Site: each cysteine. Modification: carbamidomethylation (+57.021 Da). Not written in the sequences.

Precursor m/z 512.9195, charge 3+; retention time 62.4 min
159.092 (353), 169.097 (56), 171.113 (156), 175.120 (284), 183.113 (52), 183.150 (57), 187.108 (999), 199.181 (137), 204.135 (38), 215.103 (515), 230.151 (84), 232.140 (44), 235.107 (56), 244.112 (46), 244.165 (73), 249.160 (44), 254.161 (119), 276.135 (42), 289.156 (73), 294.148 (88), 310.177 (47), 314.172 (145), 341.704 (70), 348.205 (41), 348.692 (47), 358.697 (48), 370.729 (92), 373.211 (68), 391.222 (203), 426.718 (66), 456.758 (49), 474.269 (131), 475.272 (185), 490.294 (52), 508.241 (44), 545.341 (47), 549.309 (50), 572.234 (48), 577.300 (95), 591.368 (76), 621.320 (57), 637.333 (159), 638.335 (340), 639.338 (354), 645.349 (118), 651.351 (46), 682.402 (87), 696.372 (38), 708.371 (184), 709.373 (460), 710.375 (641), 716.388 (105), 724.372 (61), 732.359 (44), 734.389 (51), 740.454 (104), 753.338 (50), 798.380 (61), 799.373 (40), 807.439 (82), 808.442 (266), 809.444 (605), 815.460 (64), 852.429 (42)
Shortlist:
#1 RPHWFQLYDM(+15.99)K, confident, 99%
Formula: C72H101N19O17S
Theoretical neutral mass: 1535.7344 Da
Precursor error: +1.5 ppm
Intensity explained: 27%
Bonds covered: 7 of 10
Neutral mass: 1535.737 Da
Fragment assignments: {"159.09": "imm(W)", "187.11": "b3-H2O++", "230.15": "y2-CH4SO", "254.16": "b2", "289.16": "b4++", "294.15": "y2", "373.21": "b3-H2O", "391.22": "b3", "426.72": "b6++", "508.24": "y4-CH4SO", "549.31": "a4", "572.23": "y4", "577.30": "b4", "696.37": "a5", "724.37": "b5", "852.43": "b6"}

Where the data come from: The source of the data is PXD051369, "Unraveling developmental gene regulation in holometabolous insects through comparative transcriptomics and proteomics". Species: Bombyx mori. Sample conditions: material: whole animal; time: pupa, day 3 post-pupation; stage: pupa. The digest was prepared with trypsin. Precursors were fragmented using HCD; instrument: Orbitrap Exploris 480.